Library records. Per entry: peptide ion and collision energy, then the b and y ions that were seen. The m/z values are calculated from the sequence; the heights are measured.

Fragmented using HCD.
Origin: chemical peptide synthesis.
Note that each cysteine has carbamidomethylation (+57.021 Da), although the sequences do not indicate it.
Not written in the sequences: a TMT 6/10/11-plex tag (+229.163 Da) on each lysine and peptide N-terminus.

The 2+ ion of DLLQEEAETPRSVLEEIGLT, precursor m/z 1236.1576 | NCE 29
233.150|2% = y2+
345.197|34% = b1+
458.281|24% = b2+
571.365|33% = b3+
699.424|20% = b4+
756.399|6% = b11++
799.915|2% = b12++
828.466|18% = b5+
849.449|5% = b13++
905.991|8% = b14++
957.509|21% = b6+
970.512|32% = b15++
1028.546|12% = b7+
1035.034|78% = b16++
1091.576|67% = b17++
1116.626|5% = y10+
1120.086|75% = b18++
1157.589|20% = b8+
1176.628|100% = b19++
1213.679|25% = y11+
1258.636|18% = b9+
1314.726|16% = y12+
1443.769|6% = y13+
1514.806|12% = y14+
1643.849|7% = y15+
1772.891|6% = y16+
1900.950|5% = y17+
1940.017|2% = b15+

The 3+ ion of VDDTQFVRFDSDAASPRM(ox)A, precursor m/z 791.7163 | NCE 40
237.090|6% = y2+
329.239|28% = b1+
444.266|53% = b2+
490.244|2% = y4+
559.292|100% = b3+
595.822|14% = b8++
648.313|2% = y6+
660.340|31% = b4+
669.356|4% = b9++
719.350|9% = y7+
726.870|48% = b10++
770.386|75% = b11++
788.399|66% = b5+
827.899|99% = b12++
857.404|48% = y15++
863.418|27% = b13++
898.936|20% = b14++
935.467|27% = b6+
942.452|16% = b15++
990.979|11% = b16++
1034.536|13% = b7+

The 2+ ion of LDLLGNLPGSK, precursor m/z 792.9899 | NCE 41
343.254|16% = b1+
376.276|13% = y1+
458.281|100% = b2+
463.308|7% = y2+
520.329|7% = y3+
571.365|34% = b3+
617.382|82% = y4+
684.449|17% = b4+
730.466|9% = y5+
741.471|16% = b5+
844.509|2% = y6+
855.514|33% = b6+
901.530|10% = y7+
968.598|8% = b7+
1014.615|3% = y8+
1127.699|2% = y9+
1242.725|1% = y10+

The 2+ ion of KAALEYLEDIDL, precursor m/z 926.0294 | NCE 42
132.102|5% = y1+
247.129|14% = y2+
567.850|100% = b6++
587.428|32% = b1+
624.392|19% = b7++
658.465|24% = b2+
688.913|11% = b8++
729.502|30% = b3+
746.427|24% = b9++
842.586|22% = b4+
971.629|43% = b5+
1134.692|14% = b6+

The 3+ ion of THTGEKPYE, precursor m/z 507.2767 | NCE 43
148.060|20% = y1+
234.642|66% = b2++
285.166|41% = b3++
311.124|86% = y2+
313.677|48% = b4++
331.218|96% = b1+
378.198|38% = b5++
408.177|35% = y3+
468.277|100% = b2+
556.827|57% = b6++
569.324|14% = b3+
626.346|20% = b4+
755.389|42% = b5+
765.434|13% = y4+
951.498|9% = y6+

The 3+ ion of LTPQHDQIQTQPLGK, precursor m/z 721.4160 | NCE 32
322.221|8% = y4++
343.254|3% = b1+
376.276|5% = y1+
403.740|5% = b5++
433.297|20% = y2+
444.302|9% = b2+
461.253|29% = b6++
525.282|72% = b7++
546.381|9% = y3+
581.825|33% = b8++
643.434|100% = y4+
645.854|31% = b9++
669.413|15% = b4+
696.378|11% = b10++
747.417|1% = y11++
760.407|13% = b11++
771.493|9% = y5+
806.472|6% = b5+
872.540|19% = y6+
921.499|7% = b6+
1000.599|10% = y7+
1049.558|5% = b7+
1113.683|4% = y8+
1162.642|5% = b8+
1241.741|1% = y9+
1290.700|2% = b9+
1356.768|1% = y10+
1519.807|1% = b11+

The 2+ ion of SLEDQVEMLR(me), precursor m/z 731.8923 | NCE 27
189.135|71% = y1+
302.219|8% = y2+
317.202|26% = b1+
430.286|13% = b2+
433.259|36% = y3+
559.329|24% = b3+
674.356|100% = b4+
789.429|78% = y6+
802.414|17% = b5+
901.483|13% = b6+
904.456|19% = y7+
1030.525|32% = b7+
1033.498|13% = y8+
1146.582|13% = y9+
1161.566|16% = b8+
1274.650|28% = b9+

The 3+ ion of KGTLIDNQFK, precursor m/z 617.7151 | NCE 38
294.218|7% = b1++
322.728|7% = b2++
373.252|91% = b3++
376.276|71% = y1+
429.794|87% = b4++
486.336|29% = b5++
523.344|58% = y2+
543.850|100% = b6++
587.428|6% = b1+
600.871|26% = b7++
644.450|2% = b2+
651.403|22% = y3+
664.901|17% = b8++
738.435|3% = b9++
745.497|8% = b3+
765.446|29% = y4+
858.581|8% = b4+
880.473|20% = y5+
971.665|3% = b5+
993.557|7% = y6+
1086.692|9% = b6+
1106.641|3% = y7+
1200.735|4% = b7+
1264.710|3% = y9+
1328.794|1% = b8+

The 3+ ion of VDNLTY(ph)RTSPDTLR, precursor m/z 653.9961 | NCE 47
175.119|100% = y1+
288.203|12% = y2+
301.169|2% = y5++
329.239|17% = b1+
389.251|66% = y3+
444.266|54% = b2+
504.278|7% = y4+
558.308|56% = b3+
586.289|5% = b7++
601.330|23% = y5+
671.393|18% = b4+
688.362|15% = y6+
758.861|3% = y12++
772.440|9% = b5+
786.369|10% = b11++
789.410|16% = y7+

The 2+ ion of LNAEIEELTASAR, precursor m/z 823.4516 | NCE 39
175.119|99% = y1+
246.156|16% = y2+
333.188|18% = y3+
343.254|99% = b1+
404.225|20% = y4+
457.297|65% = b2+
505.273|16% = y5+
528.334|32% = b3+
618.357|43% = y6+
657.377|100% = b4+
747.400|28% = y7+
770.461|50% = b5+
876.442|17% = y8+
899.504|43% = b6+
989.526|25% = y9+
1028.546|49% = b7+
1118.569|14% = y10+
1141.630|13% = b8+
1189.606|18% = y11+
1242.678|5% = b9+
1303.649|33% = y12+
1313.715|2% = b10+
1400.747|3% = b11+

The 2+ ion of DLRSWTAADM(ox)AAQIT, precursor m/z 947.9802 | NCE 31
120.066|4% = y1+
233.150|5% = y2+
345.197|20% = b1+
361.208|4% = y3+
458.281|1% = b2+
530.293|2% = b7++
565.811|4% = b8++
614.382|3% = b3+
623.325|68% = b9++
650.318|1% = y6+
696.843|18% = b10++
701.414|2% = b4+
732.361|27% = b11++
767.880|49% = b12++
831.909|100% = b13++
887.494|3% = b5+
888.451|34% = b14++
988.541|3% = b6+
1059.578|3% = b7+
1130.616|4% = b8+
1245.642|9% = b9+
1463.715|1% = b11+
1534.752|3% = b12+
1550.763|2% = y14+
1662.811|1% = b13+

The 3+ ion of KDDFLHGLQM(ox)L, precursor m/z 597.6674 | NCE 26
132.102|3% = y1+
279.137|59% = y2+
294.218|3% = b1++
351.731|28% = b2++
407.196|22% = y3+
409.245|44% = b3++
482.779|9% = b4++
520.280|3% = y4+
539.321|53% = b5++
577.301|9% = y5+
607.850|91% = b6++
636.361|100% = b7++
692.903|100% = b8++
714.360|3% = y6+
756.932|78% = b9++
974.513|3% = y8+
1077.635|6% = b5+

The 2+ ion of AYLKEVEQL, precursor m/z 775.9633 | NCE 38
132.102|3% = y1+
260.160|5% = y2+
301.207|49% = b1+
464.271|37% = b2+
467.810|22% = b4++
532.331|100% = b5++
577.355|24% = b3+
581.865|53% = b6++
646.387|88% = b7++
710.416|43% = b8++
934.613|4% = b4+
974.572|12% = y6+
1063.655|7% = b5+
1087.656|7% = y7+
1162.724|3% = b6+
1250.719|10% = y8+
1291.766|4% = b7+

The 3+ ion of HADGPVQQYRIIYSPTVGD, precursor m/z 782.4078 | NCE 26
134.045|6% = y1+
191.066|15% = y2+
290.135|19% = y3+
354.187|9% = b5++
367.229|2% = b1+
403.722|7% = b6++
438.266|4% = b2+
467.751|7% = b7++
488.235|41% = y5+
531.780|6% = b8++
553.293|30% = b3+
575.267|15% = y6+
610.315|4% = b4+
691.362|11% = b10++
747.904|19% = b11++
770.394|2% = y13++
804.446|69% = b12++
806.436|6% = b6+
885.978|85% = b13++
929.494|100% = b14++
934.494|2% = b7+
978.020|2% = b15++
1028.544|63% = b16++
1078.078|7% = b17++